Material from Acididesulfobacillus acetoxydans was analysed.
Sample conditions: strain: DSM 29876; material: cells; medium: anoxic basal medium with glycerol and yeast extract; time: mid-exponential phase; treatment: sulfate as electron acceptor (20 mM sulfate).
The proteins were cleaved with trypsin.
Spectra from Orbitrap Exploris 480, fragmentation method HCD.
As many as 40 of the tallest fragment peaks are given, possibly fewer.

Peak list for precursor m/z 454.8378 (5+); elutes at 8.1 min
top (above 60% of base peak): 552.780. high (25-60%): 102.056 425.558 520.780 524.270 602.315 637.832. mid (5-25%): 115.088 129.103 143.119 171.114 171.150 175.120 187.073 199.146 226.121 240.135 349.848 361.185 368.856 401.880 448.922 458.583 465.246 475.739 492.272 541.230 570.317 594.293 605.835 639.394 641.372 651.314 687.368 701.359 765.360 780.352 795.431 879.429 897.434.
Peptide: EKPQEGEVVAVGPGKM[Oxidation]EKGER
Probability: 0.90
Modifications: oxidation on M16; Matched intensity: 92%; Bond coverage: 9 of 20; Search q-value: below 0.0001; From protein: Co-chaperonin GroES (groES, A0A8S0XB40); Position in protein: 33-53; Neutral mass: 2269.153 Da; Residues whose order the peaks leave open: E1-V8, G14-K15, M16-K18, G19-E20
Labelled peaks: 552.780 [y(10)^2]; 637.832 [y(12)^2]; 524.270 [y(9)^2]; 602.315 [y(11)^2]; 520.780 [y(10)-CH4SO^2]; 425.558 [y(12)^3]; 102.056 [a(1)]; 458.583 [y(13)^3]; 143.119 [int. VA-CO]; 368.856 [y(10)^3]; 171.114 [int. VA]; 780.352 [b(7)-H2O]; 401.880 [y(11)^3]; 171.150 [int. VV-CO]; 570.317 [y(11)-CH4SO^2]; 605.835 [y(12)-CH4SO^2]; 349.848 [y(9)^3]; 687.368 [y(13)^2]; 492.272 [y(9)-CH4SO^2]; 240.135 [b(2)-H2O]; 187.073 [int. EG]; 475.739 [y(8)^2]; 465.246 [b(4)-H2O]; 175.120 [y(1)]; 879.429 [b(8)-H2O]; 361.185 [y(3)]; 651.314 [b(6)-H2O]; 199.146 [int. VV]; 765.360 [y(6)]; 226.121 [int. PQ]; 594.293 [b(5)-H2O]; 701.359 [y(6)-CH4SO]; 541.230 [int. PQEGE]; 897.434 [b(8)]